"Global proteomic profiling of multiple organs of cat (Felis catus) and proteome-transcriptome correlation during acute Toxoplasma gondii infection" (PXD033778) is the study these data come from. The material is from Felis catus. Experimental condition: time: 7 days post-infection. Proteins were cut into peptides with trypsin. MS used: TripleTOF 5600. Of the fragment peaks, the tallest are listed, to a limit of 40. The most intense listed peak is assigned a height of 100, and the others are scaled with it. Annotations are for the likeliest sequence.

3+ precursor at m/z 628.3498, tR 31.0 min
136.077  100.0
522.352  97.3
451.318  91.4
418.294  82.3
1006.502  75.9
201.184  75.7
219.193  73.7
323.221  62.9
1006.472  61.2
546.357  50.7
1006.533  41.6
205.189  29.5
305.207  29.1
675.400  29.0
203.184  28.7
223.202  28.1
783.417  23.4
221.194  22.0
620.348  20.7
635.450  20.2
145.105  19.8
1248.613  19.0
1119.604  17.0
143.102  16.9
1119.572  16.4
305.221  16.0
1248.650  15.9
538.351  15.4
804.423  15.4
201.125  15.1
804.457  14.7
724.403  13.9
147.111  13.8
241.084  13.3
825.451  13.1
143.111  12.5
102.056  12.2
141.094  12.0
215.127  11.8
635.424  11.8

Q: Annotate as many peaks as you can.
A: {"y(1) +K(itraq8)": 451.318, "y(2) +A": 522.352, "y(3) +L": 635.450, "b(1) +(itraq8)-L": 418.294, "b(2) +Q": 546.357, "b(3) +E": 675.400, "b(6) +ESD": 1006.502, "b(7) +L": 1119.572, "b(8) +E": 1248.613, "E immonium": 102.056}

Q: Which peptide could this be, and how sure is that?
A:
  (itraq8)-LQEESDLELAK(itraq8) (good)